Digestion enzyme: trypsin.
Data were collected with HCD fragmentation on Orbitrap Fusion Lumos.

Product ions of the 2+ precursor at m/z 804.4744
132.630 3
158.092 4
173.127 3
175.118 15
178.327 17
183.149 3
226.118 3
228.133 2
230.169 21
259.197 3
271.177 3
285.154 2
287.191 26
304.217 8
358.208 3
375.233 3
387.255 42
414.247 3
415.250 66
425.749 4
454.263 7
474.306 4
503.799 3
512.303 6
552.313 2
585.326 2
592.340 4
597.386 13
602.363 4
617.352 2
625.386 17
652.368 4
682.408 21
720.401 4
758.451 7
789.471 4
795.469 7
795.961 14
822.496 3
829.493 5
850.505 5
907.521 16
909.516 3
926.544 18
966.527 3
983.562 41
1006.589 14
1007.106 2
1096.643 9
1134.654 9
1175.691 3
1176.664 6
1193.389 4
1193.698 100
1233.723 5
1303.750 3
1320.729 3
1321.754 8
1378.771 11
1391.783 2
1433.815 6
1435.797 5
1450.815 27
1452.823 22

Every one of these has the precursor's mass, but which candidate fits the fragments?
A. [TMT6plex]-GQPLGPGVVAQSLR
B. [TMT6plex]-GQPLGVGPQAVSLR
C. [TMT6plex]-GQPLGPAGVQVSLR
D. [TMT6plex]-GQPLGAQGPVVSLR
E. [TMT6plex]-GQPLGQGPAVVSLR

C, [TMT6plex]-GQPLGPAGVQVSLR. Number of matched b and y ions: 16 for A, 18 for B, 23 for C, 17 for D and 17 for E.

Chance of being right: 0.99
Peak identities:
ion	m/z
y12	1193.698
b2	415.250
a2	387.255
y10	983.562
b1	287.191
cleaved tag	230.169
b5	682.408
y9	926.544
b4	625.386
b8	907.521
y1	175.118
precursor-NH3++	795.961
b9	1006.589
b10	1134.654
y11	1096.643
y13	1321.754
precursor-H2O++	795.469
y7	758.451
y12-NH3	1176.664
b3	512.303
b13	1433.815
b11	1233.723
b7	850.505
y8	829.493
y13-H2O++	652.368
y1-NH3	158.092
y4	474.306
y5	602.363
y3-NH3	358.208
y12-H2O	1175.691
y9-NH3	909.516
y10-NH3	966.527
y3	375.233
y13-H2O	1303.750
a1	259.197
QP internal	226.118
y2-NH3	271.177
b12	1320.729
PAGVQV internal	552.313
VQ internal	228.133
GVQ internal	285.154
y5-NH3	585.326